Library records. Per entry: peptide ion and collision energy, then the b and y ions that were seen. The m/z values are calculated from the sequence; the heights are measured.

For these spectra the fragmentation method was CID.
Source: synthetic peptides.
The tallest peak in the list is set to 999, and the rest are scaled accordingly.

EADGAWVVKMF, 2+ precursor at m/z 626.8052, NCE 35
425.2217 999 <y3>
828.3887 619 <b8>
524.2901 602 <y4>
809.4379 539 <y6>
297.1267 507 <y2>
544.2657 507 <b10(2+)>
956.4836 380 <b9>
729.3203 254 <b7>
1087.5240 254 <b10>
478.7455 206 <b9(2+)>
444.1725 174 <b5>
1052.5233 127 <y9>
526.7653 111 <y9(2+)>
562.2839 95 <y10(2+)>
880.4750 79 <y7>
937.4964 79 <y8>
316.1139 63 <b3>
201.0870 48 <b2>
312.1829 48 <y5(2+)>
440.7411 32 <y7(2+)>
373.1354 16 <b4>

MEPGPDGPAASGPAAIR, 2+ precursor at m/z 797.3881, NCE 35
667.3466 999 <y15(2+)>
967.5320 90 <y11>
671.3835 20 <y7>
590.3094 10 <y13(2+)>
910.5105 10 <y10>

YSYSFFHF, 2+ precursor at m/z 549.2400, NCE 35
847.3774 999 <y6>
684.3140 490 <y5>
251.1026 380 <b2>
597.2820 250 <y4>
450.2136 180 <y3>
934.4094 180 <y7>
424.1923 140 <y6(2+)>
501.1980 80 <b4>
466.7005 70 <b7(2+)>
303.1452 50 <y2>
467.7083 50 <y7(2+)>
932.3937 50 <b7>
414.1660 30 <b3>
648.2664 30 <b5>
166.0863 20 <y1>

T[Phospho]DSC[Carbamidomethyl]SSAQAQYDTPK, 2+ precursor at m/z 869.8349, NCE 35
544.1109 999 <b4>
822.3992 360 <y7>
678.2985 300 <y12(2+)>
623.3035 290 <y5>
1021.4949 170 <y9>
751.3621 160 <y6>
950.4578 150 <y8>
1195.5590 100 <y11>
345.2133 90 <y3>
1108.5270 90 <y10>
1116.3663 90 <b10>
721.8145 80 <y13(2+)>
460.2402 60 <y4>
789.2121 60 <b7>
779.3279 50 <y14(2+)>
1279.4297 50 <b11>
917.2706 40 <b8>
1355.5896 40 <y12>
1495.5043 40 <b13>
554.7671 30 <y10(2+)>
718.1750 30 <b6>
1394.4567 30 <b12>
384.0803 20 <b3>
511.2511 20 <y9(2+)>
631.1429 20 <b5>
411.7032 10 <y7(2+)>

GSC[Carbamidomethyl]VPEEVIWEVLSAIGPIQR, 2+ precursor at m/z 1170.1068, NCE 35
570.3358 999 <y5>
841.4890 599 <y8>
683.4199 390 <y6>
754.4570 370 <y7>
513.3143 340 <y4>
954.5731 300 <y9>
1368.7634 300 <y12>
1769.8778 260 <b16>
1498.7246 210 <b13>
1182.6841 180 <y11>
684.8853 170 <y12(2+)>
1053.6415 170 <y10>
1481.8475 170 <y13>
1826.8993 130 <b17>
1585.7567 120 <b14>
1385.6406 110 <b12>
971.4503 100 <b9>
1656.7938 100 <b15>
1936.0538 90 <y17>
1286.5721 70 <b11>
1157.5295 60 <b10>
858.3662 50 <b8>
968.5306 50 <y17(2+)>
1580.9159 50 <y14>
1141.5961 30 <y20(2+)>
741.4274 20 <y13(2+)>
759.2978 20 <b7>
1018.0648 20 <y18(2+)>
404.1598 10 <b4>
1098.0801 10 <y19(2+)>
1709.9585 10 <y15>

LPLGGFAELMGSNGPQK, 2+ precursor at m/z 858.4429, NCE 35
801.9009 999 <y16(2+)>
687.3420 849 <y7>
818.3825 759 <y8>
1131.5463 639 <y11>
1060.5092 549 <y10>
785.4192 500 <b8>
931.4666 490 <y9>
1392.6576 410 <y14>
1029.5438 320 <b10>
898.5033 240 <b9>
1278.6147 230 <y12>
543.2885 200 <y5>
1335.6361 200 <y13>
1505.7417 190 <y15>
630.3206 180 <y6>
656.3766 160 <b7>
585.3395 150 <b6>
753.3745 140 <y15(2+)>
429.2456 130 <y4>
372.2242 80 <y3>
668.3217 80 <y13(2+)>
1344.6616 80 <b14>
1086.5652 70 <b11>
1287.6401 70 <b13>
1569.7729 70 <b16>
324.2282 60 <b3>
696.8325 60 <y14(2+)>
438.2711 50 <b5>
1173.5973 50 <b12>
381.2496 40 <b4>
530.7582 40 <y10(2+)>
639.8110 40 <y12(2+)>
466.2369 30 <y9(2+)>
566.2768 30 <y11(2+)>
1441.7144 10 <b15>
1602.7944 10 <y16>